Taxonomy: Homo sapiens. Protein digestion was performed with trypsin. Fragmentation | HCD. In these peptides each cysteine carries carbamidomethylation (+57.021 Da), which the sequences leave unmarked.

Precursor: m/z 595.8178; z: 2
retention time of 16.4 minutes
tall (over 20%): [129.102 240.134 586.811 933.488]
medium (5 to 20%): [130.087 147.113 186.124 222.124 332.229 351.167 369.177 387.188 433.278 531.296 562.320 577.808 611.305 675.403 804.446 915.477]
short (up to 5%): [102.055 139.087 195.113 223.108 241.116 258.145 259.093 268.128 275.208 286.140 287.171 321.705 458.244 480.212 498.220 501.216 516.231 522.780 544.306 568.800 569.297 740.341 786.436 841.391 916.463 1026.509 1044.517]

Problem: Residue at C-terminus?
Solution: Residue: lysine (K).

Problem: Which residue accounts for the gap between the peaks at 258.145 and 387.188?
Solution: Gap 129.043: glutamate (E), residue mass 129.043.

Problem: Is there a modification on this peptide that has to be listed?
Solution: No reportable modification.

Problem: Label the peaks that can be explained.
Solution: 147.113 = y1, 275.208 = y2, 332.229 = y3, 433.278 = y4, 562.320 = y5, 675.403 = y6, 804.446 = y7, 933.488 = y8, 531.296 = y9(2+), 258.145 = b2, 387.188 = b3, 516.231 = b4, 1044.517 = b9, 129.102 = y1-H2O, 130.087 = y1-NH3, 544.306 = y5-H2O, 786.436 = y7-H2O, 915.477 = y8-H2O, 916.463 = y8-NH3, 458.244 = y8-H2O(2+), 522.780 = y9-NH3(2+), 240.134 = b2-H2O, 241.116 = b2-NH3, 369.177 = b3-H2O, 498.220 = b4-H2O, 611.305 = b5-H2O, 740.341 = b6-H2O, 841.391 = b7-H2O, 1026.509 = b9-H2O, 102.055 = a1, 586.811 = prec-H2O(2+), 186.124 = GK internal, 259.093 = EE internal, 287.171 = TGK internal, 501.216 = EELE internal

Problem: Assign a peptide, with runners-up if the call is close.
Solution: EKEELETGKK
Reliability: very high

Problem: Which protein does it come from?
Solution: Eukaryotic translation initiation factor 5B (EIF5B, O60841), residues 255 to 264.

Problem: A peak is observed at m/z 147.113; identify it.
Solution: The identity of the m/z 147.113 peak is y1: the last residue (K), charge 1+.

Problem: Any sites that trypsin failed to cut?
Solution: Missed cleavage count: 2; located after K2 and K9.